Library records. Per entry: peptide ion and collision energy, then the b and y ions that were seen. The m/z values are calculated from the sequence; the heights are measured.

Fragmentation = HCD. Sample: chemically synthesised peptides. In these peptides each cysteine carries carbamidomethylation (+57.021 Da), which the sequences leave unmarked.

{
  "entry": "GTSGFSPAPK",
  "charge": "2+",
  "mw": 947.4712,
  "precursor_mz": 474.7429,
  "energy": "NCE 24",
  "peakList": [[147.1128, 22, "y1"], [159.0764, 48, "b2"], [244.1656, 30, "y2"], [323.6816, 9, "y6^2"], [395.7083, 35, "y8^2"], [412.2554, 18, "y4"], [446.2322, 6, "y9^2"], [499.2875, 52, "y5"], [646.3559, 29, "y6"], [703.3774, 47, "y7"], [790.4094, 100, "y8"]]
}

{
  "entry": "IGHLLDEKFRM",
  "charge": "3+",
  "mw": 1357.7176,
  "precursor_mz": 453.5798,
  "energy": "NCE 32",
  "peakList": [[171.1128, 7, "b2"], [306.1594, 22, "y2"], [308.1717, 90, "b3"], [355.6863, 16, "y5^2"], [421.2558, 26, "b4"], [453.2278, 100, "y3"], [469.7419, 15, "y7^2"], [526.2839, 21, "y8^2"], [581.3228, 33, "y4"], [594.8134, 22, "y9^2"], [623.3240, 39, "y10^2"], [649.3668, 15, "b6"], [710.3654, 27, "y5"], [825.3923, 35, "y6"], [938.4764, 46, "y7"], [1051.5604, 42, "y8"]]
}

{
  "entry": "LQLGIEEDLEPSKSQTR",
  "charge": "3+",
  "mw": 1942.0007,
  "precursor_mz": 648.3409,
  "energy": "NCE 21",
  "peakList": [[242.1499, 35, "b2"], [355.2340, 9, "b3"], [402.2221, 2, "y7^2"], [412.2554, 1, "b4"], [491.2572, 1, "y4"], [523.2855, 1, "y9^2"], [525.3395, 2, "b5"], [645.3203, 5, "y11^2"], [709.8416, 15, "y12^2"], [766.3835, 5, "y13^2"], [794.8943, 43, "y14^2"], [803.4370, 3, "y7"], [851.4363, 100, "y15^2"], [898.4517, 1, "b8"], [915.4656, 3, "y16^2"], [1011.5357, 1, "b9"]]
}

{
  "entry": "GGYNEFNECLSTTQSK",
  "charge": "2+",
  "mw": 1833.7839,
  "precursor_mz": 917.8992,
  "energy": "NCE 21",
  "peakList": [[147.1128, 12, "y1"], [234.1448, 48, "y2"], [278.1135, 21, "b3"], [362.2034, 31, "y3"], [392.1565, 23, "b4"], [463.2511, 49, "y4"], [521.1990, 47, "b5"], [564.2988, 48, "y5"], [651.3308, 100, "y6"], [657.8033, 3, "y11^2"], [668.2675, 27, "b6"], [722.3246, 3, "y12^2"], [764.4149, 34, "y7"], [779.3461, 26, "y13^2"], [782.3104, 12, "b7"], [860.8778, 13, "y14^2"], [889.3885, 3, "y15^2"], [911.3530, 21, "b8"], [924.4455, 76, "y8"], [1053.4882, 49, "y9"], [1071.3837, 7, "b9"], [1167.5310, 88, "y10"], [1184.4677, 16, "b10"], [1271.4998, 7, "b11"], [1314.5995, 72, "y11"], [1372.5474, 4, "b12"], [1443.6421, 23, "y12"], [1473.5951, 4, "b13"], [1557.6849, 6, "y13"], [1601.6537, 7, "b14"], [1688.6857, 2, "b15"]]
}

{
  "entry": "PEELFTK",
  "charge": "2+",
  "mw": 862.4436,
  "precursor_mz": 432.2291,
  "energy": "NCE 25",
  "peakList": [[147.1128, 34, "y1"], [227.1026, 52, "b2"], [248.1605, 26, "y2"], [356.1452, 27, "b3"], [395.2289, 15, "y3"], [469.2293, 23, "b4"], [508.3130, 17, "y4"], [616.2977, 12, "b5"], [637.3555, 82, "y5"], [717.3454, 5, "b6"], [766.3981, 100, "y6"]]
}

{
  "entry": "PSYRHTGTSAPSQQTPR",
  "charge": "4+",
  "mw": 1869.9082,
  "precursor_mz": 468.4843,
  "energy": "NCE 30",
  "peakList": [[175.1190, 5, "y1"], [185.0921, 4, "b2"], [272.1717, 14, "y2"], [373.2194, 27, "y3"], [407.2143, 6, "y7^2"], [414.8669, 10, "b12^3"], [450.7198, 13, "b8^2"], [494.2358, 29, "b9^2"], [501.2780, 64, "y4"], [529.7543, 100, "b10^2"], [578.2807, 9, "b11^2"], [621.7968, 18, "b12^2"], [629.3365, 13, "y5"], [716.3686, 8, "y6"]]
}

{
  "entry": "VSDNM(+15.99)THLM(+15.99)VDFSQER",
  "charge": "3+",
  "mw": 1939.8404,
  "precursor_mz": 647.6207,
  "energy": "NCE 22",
  "peakList": [[175.1190, 8, "y1"], [187.1077, 33, "b2"], [302.1347, 4, "b3"], [519.2521, 8, "y4"], [531.2231, 7, "b9^2"], [570.7713, 5, "y9^2"], [639.3008, 36, "y10^2"], [666.3206, 15, "y5"], [689.8246, 10, "y11^2"], [763.3423, 6, "y12^2"], [781.3475, 10, "y6"], [801.3196, 3, "b7"], [820.3638, 18, "y13^2"], [877.8773, 84, "y14^2"], [880.4159, 6, "y7"], [921.3932, 100, "y15^2"]]
}

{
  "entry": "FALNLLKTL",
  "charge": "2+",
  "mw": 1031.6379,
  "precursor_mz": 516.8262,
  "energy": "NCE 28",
  "peakList": [[132.1019, 18, "y1"], [219.1128, 100, "b2"], [233.1496, 35, "y2"], [332.1969, 15, "b3"], [361.2445, 44, "y3"], [407.7735, 10, "y7^2"], [446.2398, 15, "b4"], [451.2789, 3, "b8^2"], [474.3286, 34, "y4"], [559.3239, 18, "b5"], [587.4127, 28, "y5"], [672.4079, 11, "b6"], [701.4556, 64, "y6"], [800.5029, 3, "b7"], [814.5397, 70, "y7"], [885.5768, 29, "y8"], [901.5505, 15, "b8"]]
}

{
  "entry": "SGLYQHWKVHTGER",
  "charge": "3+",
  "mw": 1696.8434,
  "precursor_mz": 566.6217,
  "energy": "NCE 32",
  "peakList": [[175.1190, 86, "y1"], [258.1448, 76, "b3"], [304.1616, 25, "y2"], [421.2082, 17, "b4"], [462.2307, 47, "y4"], [506.7698, 32, "y8^2"], [549.2667, 17, "b5"], [575.2993, 100, "y9^2"], [599.2896, 73, "y5"], [639.3286, 22, "y10^2"], [686.3256, 17, "b6"], [698.3580, 57, "y6"], [720.8602, 68, "y11^2"], [777.4022, 26, "y12^2"], [805.9130, 24, "y13^2"], [826.4530, 34, "y7"], [1012.5323, 24, "y8"]]
}

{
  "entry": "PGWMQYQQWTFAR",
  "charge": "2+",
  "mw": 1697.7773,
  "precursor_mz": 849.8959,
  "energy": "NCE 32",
  "peakList": [[155.0815, 20, "b2"], [175.1190, 27, "y1"], [246.1561, 10, "y2"], [341.1608, 96, "b3"], [393.2245, 20, "y3"], [472.2013, 23, "b4"], [494.2722, 32, "y4"], [600.2599, 16, "b5"], [680.3515, 33, "y5"], [763.3232, 5, "b6"], [772.8588, 3, "y11^2"], [808.4100, 42, "y6"], [891.3818, 5, "b7"], [936.4686, 71, "y7"], [1099.5320, 100, "y8"], [1227.5906, 98, "y9"], [1358.6310, 68, "y10"], [1544.7103, 5, "y11"], [1601.7318, 26, "y12"]]
}

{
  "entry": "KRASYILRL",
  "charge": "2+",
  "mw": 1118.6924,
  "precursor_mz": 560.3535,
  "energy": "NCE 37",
  "peakList": [[285.2033, 22, "b2"], [360.2136, 14, "b6^2"], [494.8062, 29, "b8^2"], [496.3060, 13, "y8^2"], [606.3358, 29, "b5"], [719.4199, 70, "b6"], [764.4665, 34, "y6"], [832.5040, 42, "b7"], [835.5036, 100, "y7"]]
}